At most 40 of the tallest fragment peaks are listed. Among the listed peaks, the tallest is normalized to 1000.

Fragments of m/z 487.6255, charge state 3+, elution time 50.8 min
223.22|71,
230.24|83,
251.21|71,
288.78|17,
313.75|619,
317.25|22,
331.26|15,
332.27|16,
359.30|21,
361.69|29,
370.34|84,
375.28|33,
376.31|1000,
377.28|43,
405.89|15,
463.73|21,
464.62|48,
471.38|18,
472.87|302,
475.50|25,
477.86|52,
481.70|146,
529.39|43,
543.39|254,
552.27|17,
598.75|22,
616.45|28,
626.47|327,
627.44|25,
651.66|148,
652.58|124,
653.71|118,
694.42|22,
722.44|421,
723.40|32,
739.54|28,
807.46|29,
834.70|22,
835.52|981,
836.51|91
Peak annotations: y(1) at 376.31, b(6) at 835.52, y(3) 2+ at 313.75, b(5) at 722.44, y(3) at 626.47, b(8) 2+ at 543.39, prec-H2O 3+ at 481.70, b(6) iso1 at 836.51, y(4) 2+ at 370.34, y(1) iso1 at 377.28, b(5) iso1 at 723.40, y(4) at 739.54, y(3) iso1 at 627.44, b(4)-H2O 2+ at 317.25, y(1)-NH3 at 359.30, y(2)-H2O at 471.38
Sequence: [TMT6plex]-YNSGALHIK[TMT6plex]
Estimated confidence: 0.99
Not ruled out: none
Elemental formula: C61[13C]8H111N15[15N]2O17; Calculated monoisotopic mass: 1459.8553 Da; Mass error: -0.4 ppm; Intensity explained: 75%; Backbone bonds with an ion: 3 of 8; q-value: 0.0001; Source protein: Tyrosyl-DNA phosphodiesterase 1 (TDP1, Q9NUW8); Species: Homo sapiens; Observed mass: 1459.855 Da

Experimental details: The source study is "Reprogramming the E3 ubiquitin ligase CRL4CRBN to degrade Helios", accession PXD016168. Sample origin: Homo sapiens. Recorded for this sample: run type: fraction series; strain: Jurkat; material: cells; health: T-cell acute lymphoblastic leukemia cell line; time: 4 hours; tmt channels: vehicle (DMSO) x3, ALV1 1 µM, ALV2 1 µM; fraction: 8. Peptides were produced with trypsin as the protease. Which instrument and fragmentation? Orbitrap Fusion Lumos and CID. Fragment masses are of low resolution, good to about 0.5 m/z.